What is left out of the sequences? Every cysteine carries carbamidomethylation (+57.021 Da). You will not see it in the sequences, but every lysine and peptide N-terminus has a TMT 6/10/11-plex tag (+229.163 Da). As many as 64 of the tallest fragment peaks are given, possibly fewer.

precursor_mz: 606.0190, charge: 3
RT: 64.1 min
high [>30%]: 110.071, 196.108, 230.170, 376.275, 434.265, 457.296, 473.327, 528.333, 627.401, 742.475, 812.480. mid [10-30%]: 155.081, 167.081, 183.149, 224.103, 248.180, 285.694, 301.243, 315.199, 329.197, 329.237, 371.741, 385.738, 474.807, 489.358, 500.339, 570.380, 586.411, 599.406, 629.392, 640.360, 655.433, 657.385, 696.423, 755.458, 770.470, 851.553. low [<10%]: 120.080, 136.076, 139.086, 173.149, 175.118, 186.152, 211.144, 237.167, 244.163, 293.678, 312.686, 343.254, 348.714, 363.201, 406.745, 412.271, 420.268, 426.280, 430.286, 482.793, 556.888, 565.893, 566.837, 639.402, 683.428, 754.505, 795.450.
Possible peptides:
1) REAALPPVS(+79.97)PLK (prob. 99%)
Modified residues: phosphorylation on S9 | Chemical formula: C74[13C]8H141N18[15N]2O23P | Monoisotopic mass: 1815.0425 Da | Mass error: -4.0 ppm | Explained intensity: 39% | Bonds covered: 8 of 11 | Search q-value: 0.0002 | Protein: Eukaryotic translation initiation factor 4 gamma 1 (EIF4G1, Q04637) | Protein's organism: Homo sapiens | Neutral mass: 1815.035 Da | Order not shown by the fragments: R1-A3, V8-S9
Annotation:
376.28  y(1)
489.36  y(2)
586.41  y(3)
293.68  b(3)^2
657.39  b(4)
329.20  b(4)^2
770.47  b(5)
385.74  b(5)^2
434.27  b(6)^2
482.79  b(7)^2
655.43  y(4)-H3PO4
754.51  y(5)-H3PO4
851.55  y(6)-H3PO4
426.28  y(6)-H3PO4^2
474.81  y(7)-H3PO4^2
640.36  b(4)-NH3
566.84  b(9)-H3PO4^2
629.39  a(4)
742.48  a(5)
230.17  whole tag

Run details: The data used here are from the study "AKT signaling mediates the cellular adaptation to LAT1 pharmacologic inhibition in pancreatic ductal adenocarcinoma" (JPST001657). The specimen is from Homo sapiens. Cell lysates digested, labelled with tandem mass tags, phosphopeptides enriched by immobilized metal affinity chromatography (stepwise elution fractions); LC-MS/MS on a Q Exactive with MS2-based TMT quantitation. Protease for the digest: trypsin. Mass spectrometer: Q Exactive.